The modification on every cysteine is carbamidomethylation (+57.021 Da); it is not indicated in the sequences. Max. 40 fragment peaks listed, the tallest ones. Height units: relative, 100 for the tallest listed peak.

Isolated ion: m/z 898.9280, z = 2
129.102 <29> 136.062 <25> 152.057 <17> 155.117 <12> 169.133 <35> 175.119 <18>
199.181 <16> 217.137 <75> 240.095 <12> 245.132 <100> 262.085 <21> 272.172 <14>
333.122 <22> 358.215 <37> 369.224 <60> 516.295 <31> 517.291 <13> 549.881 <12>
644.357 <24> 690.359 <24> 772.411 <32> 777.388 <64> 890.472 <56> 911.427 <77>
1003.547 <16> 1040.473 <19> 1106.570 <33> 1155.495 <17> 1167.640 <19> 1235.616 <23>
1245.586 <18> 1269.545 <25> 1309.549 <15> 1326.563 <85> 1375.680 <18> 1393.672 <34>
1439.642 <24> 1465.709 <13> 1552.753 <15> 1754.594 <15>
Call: LMILGNDEPYNNEFK [confident, 99%]
Modified residues: none | Theoretical neutral mass: 1795.8451 Da | Precursor mass error: -2.0 ppm | Intensity explained: 43% | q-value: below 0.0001 | Protein's organism: Staphylococcus aureus | Measured neutral mass: 1795.841 Da
Assignments:
129.102,y1-H2O
217.137,a2
245.132,b2
358.215,b3
911.427,y7
1040.473,y8
1155.495,y9
1269.545,y10
1309.549,y11-NH3
1326.563,y11
1439.642,y12
1552.753,y13

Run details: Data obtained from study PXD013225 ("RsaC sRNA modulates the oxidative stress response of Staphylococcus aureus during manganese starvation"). Derived from Staphylococcus aureus. Conditions of this sample: material: cytoplasmic proteins; method: label-free nanoLC-MS/MS. Enzyme used for proteolysis: trypsin.